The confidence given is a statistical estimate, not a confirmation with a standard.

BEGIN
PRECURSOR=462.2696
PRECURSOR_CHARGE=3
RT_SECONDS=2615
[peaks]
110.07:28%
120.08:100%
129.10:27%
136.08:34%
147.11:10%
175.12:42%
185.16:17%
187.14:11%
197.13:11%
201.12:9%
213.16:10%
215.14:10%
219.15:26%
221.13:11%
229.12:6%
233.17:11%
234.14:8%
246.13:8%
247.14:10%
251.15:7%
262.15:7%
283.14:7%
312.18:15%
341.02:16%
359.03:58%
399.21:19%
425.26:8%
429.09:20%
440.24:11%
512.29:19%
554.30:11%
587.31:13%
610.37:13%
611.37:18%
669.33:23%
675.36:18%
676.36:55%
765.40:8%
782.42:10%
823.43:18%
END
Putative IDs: {"KTILFIDEIHR": "99%"}
Formula: C64H105N17O17; From protein: ATPase WRNIP1 (WRNIP1, Q96S55); Neutral mass: 1383.787 Da
Fragment ions: {"F immonium": 120.08, "y1": 175.12, "H immonium": 110.07, "y5": 669.33, "y2": 312.18, "y4": 554.30, "y6": 782.42, "y3": 425.26}

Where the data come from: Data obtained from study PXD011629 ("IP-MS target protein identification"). The sample: material: SDS-PAGE gel band of immunoprecipitate; treatment: immunoprecipitation with monoclonal antibody; extract: antibody pull-down, in-gel digest. Digestion enzyme: trypsin. Fragmented by HCD.